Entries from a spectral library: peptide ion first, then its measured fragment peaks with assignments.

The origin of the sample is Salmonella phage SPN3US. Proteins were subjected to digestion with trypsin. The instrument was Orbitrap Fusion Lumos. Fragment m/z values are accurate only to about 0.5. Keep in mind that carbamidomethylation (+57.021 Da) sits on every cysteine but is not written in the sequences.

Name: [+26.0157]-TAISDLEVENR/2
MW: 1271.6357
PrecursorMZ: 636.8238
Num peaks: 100
110.20 32
112.17 31
120.13 53
127.16 85
129.19 77
130.18 39
136.12 75
143.15 30
147.15 64
155.08 140
157.09 68 y(1)-H2O+
169.25 26
171.10 494 a(2)+
173.19 76
175.15 96 y(1)+
183.20 91
185.18 51
187.10 25
198.40 33
199.20 999 b(2)+
200.14 31
201.25 67
211.22 38
213.23 26
215.20 30
223.20 27
226.20 27
227.20 28
240.20 30
243.13 35
244.20 30
246.24 29
251.16 38
260.22 25
268.18 86
272.15 53 y(2)-NH3+
283.18 24
284.22 77 a(3)+
289.20 148 y(2)+
298.27 29
307.21 45
308.22 24
312.22 130 b(3)+
313.19 24
316.15 38
335.15 30
355.18 34
381.22 31 b(4)-H2O+
383.36 25
399.18 45 b(4)+
400.16 24
401.22 40 y(3)-NH3+
413.32 29
418.19 76 y(3)+
445.22 34
452.13 29
470.24 28
471.26 34
474.27 24
478.90 27
496.28 42 b(5)-H2O+
500.23 28 y(4)-NH3+
514.29 97 b(5)+
517.30 183 y(4)+
530.24 24
538.02 27
549.49 29
555.31 26
558.39 26
573.34 24
579.19 26
599.38 25
604.95 30
606.20 38
607.97 39
609.53 29
618.60 26
620.38 25
627.61 81 precursor-H2O++
628.39 74
629.45 39
646.31 181 y(5)+
665.27 36
713.49 67
724.49 36
734.36 27
756.31 24 b(7)+
759.41 293 y(6)+
760.44 26 y(6)+ M+1
874.41 265 y(7)+
875.34 91 y(7)+ M+1
906.42 29
943.42 42 y(8)-H2O+
944.44 35
961.38 997 y(8)+
962.43 75 y(8)+ M+1
988.40 32
1056.55 24 y(9)-H2O+
1074.50 383 y(9)+
1075.53 38 y(9)+ M+1
Assignment confidence: probable

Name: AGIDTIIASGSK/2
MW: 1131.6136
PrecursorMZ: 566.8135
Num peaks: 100
110.17 292
120.21 910
129.19 999
130.13 400
136.12 612
141.16 182
143.17 191
147.14 531 y(1)+
155.09 417
157.17 259
159.11 244
169.19 237
171.12 504
173.24 231
175.14 626
181.27 190
183.19 269
185.15 316
186.20 333
187.17 372
197.28 219
199.23 541
201.21 299
214.24 191
215.15 271
226.15 378
227.23 268
228.21 261
229.22 254
233.16 872
234.18 245
235.14 268
242.20 274 b(3)+
243.20 292
244.14 241
246.19 233
261.19 593
268.25 199
276.19 187
284.21 204
286.20 192
310.24 178
312.14 282
313.17 249
357.21 231 b(4)+
375.26 269
376.24 181
378.26 251 y(4)+
381.36 180
388.15 195
398.23 189
415.31 181
426.30 378
427.30 284
449.30 372 y(5)+
458.31 176 b(5)+
487.34 182
509.42 186
510.35 187
517.28 175
518.81 186
535.05 207
539.46 396
544.57 318
548.58 205
549.39 240
551.39 322
557.76 498 precursor-H2O++
558.43 307
562.29 562 y(6)+
571.32 307 b(6)+
572.34 473
573.41 210
606.35 198
620.27 366
650.40 201
658.33 464
659.34 563
674.40 200
675.36 468 y(7)+
707.35 617
733.55 312
736.66 227
746.43 202
757.35 185
758.34 365
760.38 283
762.42 304
763.41 224
775.38 190
776.40 377 y(8)+
847.41 182
871.44 326
872.39 748
873.41 529
891.44 963 y(9)+
907.47 201
934.46 659
1004.55 272 y(10)+
1035.53 707
Assignment confidence: confident